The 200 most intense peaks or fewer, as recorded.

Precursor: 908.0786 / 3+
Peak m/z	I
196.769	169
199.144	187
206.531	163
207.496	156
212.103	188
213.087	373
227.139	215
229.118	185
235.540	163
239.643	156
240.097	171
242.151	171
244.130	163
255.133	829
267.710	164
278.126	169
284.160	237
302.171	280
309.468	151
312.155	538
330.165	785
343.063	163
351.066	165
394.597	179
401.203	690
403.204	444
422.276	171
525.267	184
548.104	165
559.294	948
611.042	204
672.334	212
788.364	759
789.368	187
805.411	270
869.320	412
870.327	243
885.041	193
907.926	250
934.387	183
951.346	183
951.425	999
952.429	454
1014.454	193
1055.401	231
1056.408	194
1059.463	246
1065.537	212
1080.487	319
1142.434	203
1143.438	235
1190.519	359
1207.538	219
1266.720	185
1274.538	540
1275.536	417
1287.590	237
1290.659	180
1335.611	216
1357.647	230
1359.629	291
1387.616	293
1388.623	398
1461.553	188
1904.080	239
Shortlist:
1. (+42.01)-TSVAAEFEHMEIQQQYNDGVNNR - high
PTMs: acetylation on the N-terminus
Theoretical neutral mass: 2721.2089 Da
Mass error: +1.9 ppm
Matched intensity: 50%
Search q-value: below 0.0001
Taxon: Dicentrarchus labrax
Precursor neutral mass: 2721.214 Da
Order taken from the database: T1-V3, A5-H9, M10-E11, N17-D18, G19-V20, N21-R23
Peaks accounted for:
b2-H2O	213.09
int. IQ	242.15
a3	302.17
b3-H2O	312.16
b3	330.17
b4	401.20
y3	403.20
y5	559.29
y7	788.36
y7 M+1	789.37
y8	951.43
y8 M+1	952.43
b9	1014.45
y10-NH3	1190.52
y10	1207.54
b11	1274.54
b11 M+1	1275.54
y11	1335.61
a12	1359.63
b12	1387.62
b12 M+1	1388.62

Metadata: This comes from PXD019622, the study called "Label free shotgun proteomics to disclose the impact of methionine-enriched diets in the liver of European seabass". The sample derives from Dicentrarchus labrax. Recorded for this sample: material: liver; time: 85 days of feeding. Digestion of the proteins employed trypsin. The instrument used was Q Exactive.